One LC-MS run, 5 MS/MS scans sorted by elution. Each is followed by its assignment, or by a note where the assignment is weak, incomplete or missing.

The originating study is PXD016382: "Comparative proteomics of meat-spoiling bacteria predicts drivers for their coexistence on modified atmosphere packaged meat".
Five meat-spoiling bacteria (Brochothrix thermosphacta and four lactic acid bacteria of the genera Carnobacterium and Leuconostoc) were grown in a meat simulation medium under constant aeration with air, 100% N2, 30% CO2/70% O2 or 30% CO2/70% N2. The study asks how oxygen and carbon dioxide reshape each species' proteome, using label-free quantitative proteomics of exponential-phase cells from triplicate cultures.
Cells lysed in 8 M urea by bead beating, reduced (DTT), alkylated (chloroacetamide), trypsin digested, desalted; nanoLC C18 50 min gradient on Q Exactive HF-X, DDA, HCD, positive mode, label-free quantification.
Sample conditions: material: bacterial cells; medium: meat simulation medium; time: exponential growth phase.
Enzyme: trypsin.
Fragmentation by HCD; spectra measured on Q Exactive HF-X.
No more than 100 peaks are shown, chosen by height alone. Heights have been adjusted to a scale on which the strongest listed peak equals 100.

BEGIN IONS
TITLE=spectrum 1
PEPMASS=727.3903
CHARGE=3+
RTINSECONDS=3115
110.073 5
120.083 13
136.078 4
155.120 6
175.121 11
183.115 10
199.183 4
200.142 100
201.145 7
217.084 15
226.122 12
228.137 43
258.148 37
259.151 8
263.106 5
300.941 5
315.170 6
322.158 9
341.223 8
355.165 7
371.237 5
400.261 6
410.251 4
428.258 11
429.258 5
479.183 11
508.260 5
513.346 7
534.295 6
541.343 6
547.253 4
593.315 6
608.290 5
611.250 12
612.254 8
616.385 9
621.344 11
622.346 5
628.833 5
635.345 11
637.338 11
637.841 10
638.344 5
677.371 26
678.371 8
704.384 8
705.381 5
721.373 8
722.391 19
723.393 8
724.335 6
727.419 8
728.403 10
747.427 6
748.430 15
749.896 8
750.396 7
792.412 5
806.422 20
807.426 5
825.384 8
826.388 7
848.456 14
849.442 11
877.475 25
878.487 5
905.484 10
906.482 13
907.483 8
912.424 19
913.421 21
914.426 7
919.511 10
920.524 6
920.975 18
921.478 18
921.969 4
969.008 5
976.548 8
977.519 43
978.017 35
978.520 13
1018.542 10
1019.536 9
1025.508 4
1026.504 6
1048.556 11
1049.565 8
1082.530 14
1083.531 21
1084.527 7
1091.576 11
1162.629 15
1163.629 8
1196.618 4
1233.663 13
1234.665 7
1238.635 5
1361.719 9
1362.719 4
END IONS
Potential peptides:
1) HAGELLTPSPQEATMTNLIR picked at isotope +1 (confident, 99%)
Matched intensity: 27%
Bonds covered: 9 of 19
Species: Leuconostoc gelidum
Fragment assignments:
- 175.12: y(1)+
- 616.39: y(5)+
- 747.43: y(6)+
- 919.51: y(8)+
- 1048.56: y(9)+
- 637.34: y(11)++
- 508.26: b(5)+
- 621.34: b(6)+
- 722.39: b(7)+
- 906.48: b(9)+
- 628.83: y(11)-NH3++
- 977.52: y(18)-NH3++
- 704.38: b(7)-H2O+
- 878.49: a(9)+
- 721.37: prec-NH3+++
- 341.22: internal NLI
- 355.17: internal PQE
- 110.07: immonium H
- 622.35: b(6)+ M+1
- 637.84: y(11)++ M+1
- 638.34: y(11)++ M+2
- 723.39: b(7)+ M+1
- 748.43: y(6)+ M+1
- 907.48: b(9)+ M+1
- 978.02: y(18)-NH3++ M+1
- 978.52: y(18)-NH3++ M+2
- 1049.57: y(9)+ M+1

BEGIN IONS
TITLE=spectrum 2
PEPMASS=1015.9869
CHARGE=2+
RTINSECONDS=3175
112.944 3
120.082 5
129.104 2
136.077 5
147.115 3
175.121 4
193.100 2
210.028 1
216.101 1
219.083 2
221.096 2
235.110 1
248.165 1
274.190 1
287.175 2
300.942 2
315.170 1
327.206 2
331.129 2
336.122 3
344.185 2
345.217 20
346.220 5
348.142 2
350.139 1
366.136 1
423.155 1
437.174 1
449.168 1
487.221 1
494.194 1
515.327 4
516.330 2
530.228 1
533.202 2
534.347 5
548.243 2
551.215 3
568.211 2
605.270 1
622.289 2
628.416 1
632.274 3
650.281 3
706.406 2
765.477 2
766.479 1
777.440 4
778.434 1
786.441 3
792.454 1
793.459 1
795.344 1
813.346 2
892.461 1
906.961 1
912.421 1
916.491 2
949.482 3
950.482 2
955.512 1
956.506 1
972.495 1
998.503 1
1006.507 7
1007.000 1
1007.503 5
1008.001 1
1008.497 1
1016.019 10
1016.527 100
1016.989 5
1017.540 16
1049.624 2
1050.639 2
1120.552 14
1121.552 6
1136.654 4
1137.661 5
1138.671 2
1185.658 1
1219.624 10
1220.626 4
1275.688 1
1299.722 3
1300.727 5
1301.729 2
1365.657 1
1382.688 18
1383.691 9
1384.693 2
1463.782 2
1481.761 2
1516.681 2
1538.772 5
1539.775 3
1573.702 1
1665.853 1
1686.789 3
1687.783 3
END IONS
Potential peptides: none found

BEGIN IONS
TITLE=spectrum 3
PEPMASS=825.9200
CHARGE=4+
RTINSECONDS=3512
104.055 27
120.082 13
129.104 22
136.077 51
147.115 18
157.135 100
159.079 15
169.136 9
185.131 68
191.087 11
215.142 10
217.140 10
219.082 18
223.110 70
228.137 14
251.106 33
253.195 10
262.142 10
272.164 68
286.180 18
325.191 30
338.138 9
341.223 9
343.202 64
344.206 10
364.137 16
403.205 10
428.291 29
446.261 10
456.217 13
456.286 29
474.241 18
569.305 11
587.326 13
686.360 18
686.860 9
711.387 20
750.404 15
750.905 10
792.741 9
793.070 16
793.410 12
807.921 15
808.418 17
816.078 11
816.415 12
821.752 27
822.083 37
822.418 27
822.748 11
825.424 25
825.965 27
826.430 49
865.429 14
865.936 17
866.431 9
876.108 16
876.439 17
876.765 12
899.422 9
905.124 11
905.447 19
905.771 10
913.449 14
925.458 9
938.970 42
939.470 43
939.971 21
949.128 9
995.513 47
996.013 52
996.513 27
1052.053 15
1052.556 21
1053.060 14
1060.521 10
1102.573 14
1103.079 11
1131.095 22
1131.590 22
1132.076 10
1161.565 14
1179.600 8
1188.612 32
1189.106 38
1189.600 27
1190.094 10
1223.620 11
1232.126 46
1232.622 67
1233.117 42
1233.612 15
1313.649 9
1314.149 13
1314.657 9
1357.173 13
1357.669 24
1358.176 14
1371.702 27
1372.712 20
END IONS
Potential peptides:
1) AITGLMSYSN[+0.9840]GTILFDDKPITFSDHQALDK picked at isotope +1 (fairly confident, 90%)
Matched intensity: 86%
Bonds covered: 24 of 29
Fragment assignments:
- 147.12: y(1)+
- 262.14: y(2)+
- 446.26: y(4)+
- 711.39: y(6)+
- 913.45: y(8)+
- 1060.52: y(9)+
- 1161.57: y(10)+
- 1371.70: y(12)+
- 686.36: y(12)++
- 750.40: y(13)++
- 807.92: y(14)++
- 865.43: y(15)++
- 938.97: y(16)++
- 995.51: y(17)++
- 1052.05: y(18)++
- 1102.57: y(19)++
- 1131.10: y(20)++
- 1188.61: y(21)++
- 792.74: y(21)+++
- 1232.13: y(22)++
- 821.75: y(22)+++
- 1313.65: y(23)++
- 876.11: y(23)+++
- 1357.17: y(24)++
- 905.12: y(24)+++
- 185.13: b(2)+
- 286.18: b(3)+
- 343.20: b(4)+
- 456.29: b(5)+
- 587.33: b(6)+
- 129.10: y(1)-H2O+
- 1179.60: y(21)-H2O++
- 325.19: b(4)-H2O+
- 157.14: a(2)+
- 428.29: a(5)+
- 159.08: internal TG
- 191.09: internal MS-CO
- 215.14: internal IT
- 219.08: internal MS
- 223.11: internal SY-CO
- 251.11: internal SY
- 272.16: internal ITG
- 338.14: internal SYS
- 403.21: internal TGLM
- 456.22: internal DDKP
- 104.06: immonium M
- 120.08: immonium F
- 136.08: immonium Y
- 344.21: b(4)+ M+1
- 686.86: y(12)++ M+1
- 750.91: y(13)++ M+1
- 793.07: y(21)+++ M+1
- 793.41: y(21)+++ M+2
- 808.42: y(14)++ M+1
- 822.08: y(22)+++ M+1
- 822.42: y(22)+++ M+2
- 822.75: y(22)+++ M+3
- 865.94: y(15)++ M+1
- 866.43: y(15)++ M+2
- 876.44: y(23)+++ M+1
- 939.47: y(16)++ M+1
- 939.97: y(16)++ M+2
- 996.01: y(17)++ M+1
- 996.51: y(17)++ M+2
- 1052.56: y(18)++ M+1
- 1053.06: y(18)++ M+2
- 1103.08: y(19)++ M+1
- 1131.59: y(20)++ M+1
- 1189.11: y(21)++ M+1
- 1189.60: y(21)++ M+2
- 1190.09: y(21)++ M+3
- 1232.62: y(22)++ M+1
- 1233.12: y(22)++ M+2
- 1233.61: y(22)++ M+3
- 1314.15: y(23)++ M+1
- 1314.66: y(23)++ M+2
- 1357.67: y(24)++ M+1
- 1358.18: y(24)++ M+2
- 1372.71: y(12)+ M+1

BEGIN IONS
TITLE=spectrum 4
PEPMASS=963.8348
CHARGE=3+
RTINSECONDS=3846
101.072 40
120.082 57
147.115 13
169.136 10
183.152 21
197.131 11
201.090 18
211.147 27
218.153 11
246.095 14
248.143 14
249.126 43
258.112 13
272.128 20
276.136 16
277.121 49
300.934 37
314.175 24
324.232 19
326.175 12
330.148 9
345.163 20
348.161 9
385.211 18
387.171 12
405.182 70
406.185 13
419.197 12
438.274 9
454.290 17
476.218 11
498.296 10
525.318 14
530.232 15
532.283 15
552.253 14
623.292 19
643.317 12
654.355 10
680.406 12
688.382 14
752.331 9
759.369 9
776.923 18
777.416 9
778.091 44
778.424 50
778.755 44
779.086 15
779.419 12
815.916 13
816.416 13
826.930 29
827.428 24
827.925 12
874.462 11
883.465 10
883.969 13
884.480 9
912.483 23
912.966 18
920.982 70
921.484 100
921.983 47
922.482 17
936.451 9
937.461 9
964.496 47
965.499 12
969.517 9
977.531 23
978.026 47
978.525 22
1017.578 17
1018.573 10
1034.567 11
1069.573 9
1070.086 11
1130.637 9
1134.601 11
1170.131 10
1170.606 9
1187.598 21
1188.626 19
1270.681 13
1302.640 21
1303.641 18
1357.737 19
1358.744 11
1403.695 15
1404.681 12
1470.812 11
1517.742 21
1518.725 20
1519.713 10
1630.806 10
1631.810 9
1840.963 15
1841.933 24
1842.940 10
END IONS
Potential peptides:
1) FEQFAEAILPILNTN[+0.9840]GQQWYAHVAK (confident, 99%)
Matched intensity: 56%
Bonds covered: 18 of 24
Species: Leuconostoc gelidum
Fragment assignments:
- 147.12: y(1)+
- 218.15: y(2)+
- 454.29: y(4)+
- 525.32: y(5)+
- 688.38: y(6)+
- 874.46: y(7)+
- 1187.60: y(10)+
- 1302.64: y(11)+
- 1403.70: y(12)+
- 1517.74: y(13)+
- 759.37: y(13)++
- 1630.81: y(14)+
- 815.92: y(14)++
- 1840.96: y(16)+
- 920.98: y(16)++
- 977.53: y(17)++
- 1069.57: y(19)++
- 277.12: b(2)+
- 405.18: b(3)+
- 552.25: b(4)+
- 623.29: b(5)+
- 752.33: b(6)+
- 936.45: b(8)+
- 1170.61: y(10)-NH3+
- 643.32: y(11)-NH3++
- 912.48: y(16)-NH3++
- 387.17: b(3)-H2O+
- 249.13: a(2)+
- 272.13: internal AEA
- 314.18: internal EAI
- 324.23: internal ILP
- 330.15: internal FAE-H2O
- 348.16: internal FAE
- 385.21: internal AEAI
- 419.20: internal FAEA
- 438.27: internal PILN
- 476.22: internal EQFA
- 654.36: internal PILNTN[+0.9840]
- 101.07: immonium Q
- 120.08: immonium F
- 406.19: b(3)+ M+1
- 816.42: y(14)++ M+1
- 921.48: y(16)++ M+1
- 921.98: y(16)++ M+2
- 922.48: y(16)++ M+3
- 937.46: b(8)+ M+1
- 978.03: y(17)++ M+1
- 978.53: y(17)++ M+2
- 1303.64: y(11)+ M+1
- 1631.81: y(14)+ M+1

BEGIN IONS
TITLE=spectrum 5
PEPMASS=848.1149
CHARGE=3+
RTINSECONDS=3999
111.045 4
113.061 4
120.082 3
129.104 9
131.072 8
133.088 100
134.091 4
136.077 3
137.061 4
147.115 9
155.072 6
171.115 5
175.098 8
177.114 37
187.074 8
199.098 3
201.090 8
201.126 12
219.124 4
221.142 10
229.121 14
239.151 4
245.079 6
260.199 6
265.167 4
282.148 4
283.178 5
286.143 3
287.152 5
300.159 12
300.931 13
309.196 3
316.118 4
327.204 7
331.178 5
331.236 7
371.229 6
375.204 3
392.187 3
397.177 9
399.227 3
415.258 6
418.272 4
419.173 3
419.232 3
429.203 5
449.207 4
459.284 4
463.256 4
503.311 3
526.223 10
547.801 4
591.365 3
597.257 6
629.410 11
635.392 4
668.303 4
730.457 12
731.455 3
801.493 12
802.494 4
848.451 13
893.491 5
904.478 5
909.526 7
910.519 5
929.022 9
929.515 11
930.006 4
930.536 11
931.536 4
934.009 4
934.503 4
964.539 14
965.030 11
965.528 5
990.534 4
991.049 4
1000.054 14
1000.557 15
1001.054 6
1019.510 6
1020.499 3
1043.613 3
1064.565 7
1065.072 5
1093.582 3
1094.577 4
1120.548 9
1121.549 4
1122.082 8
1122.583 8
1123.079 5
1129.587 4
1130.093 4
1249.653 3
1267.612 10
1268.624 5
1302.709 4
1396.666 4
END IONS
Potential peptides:
1) EGLDEAAANELKET[+27.9949]LEATGAAVALK (fairly confident, 85%)
Matched intensity: 34%
Bonds covered: 15 of 24
Species: Leuconostoc gelidum
Fragment assignments:
- 147.12: y(1)+
- 260.20: y(2)+
- 331.24: y(3)+
- 629.41: y(7)+
- 730.46: y(8)+
- 801.49: y(9)+
- 930.54: y(10)+
- 1043.61: y(11)+
- 893.49: y(17)++
- 929.02: y(18)++
- 964.54: y(19)++
- 1000.05: y(20)++
- 1064.57: y(21)++
- 1122.08: y(22)++
- 187.07: b(2)+
- 300.16: b(3)+
- 129.10: y(1)-H2O+
- 991.05: y(20)-H2O++
- 282.15: b(3)-H2O+
- 397.18: b(4)-H2O+
- 526.22: b(5)-H2O+
- 597.26: b(6)-H2O+
- 668.30: b(7)-H2O+
- 286.14: internal GLD
- 316.12: internal DEA
- 429.20: internal LDEA
- 731.46: y(8)+ M+1
- 802.49: y(9)+ M+1
- 931.54: y(10)+ M+1
- 1000.56: y(20)++ M+1
- 1001.05: y(20)++ M+2
- 1065.07: y(21)++ M+1
- 1122.58: y(22)++ M+1
- 1123.08: y(22)++ M+2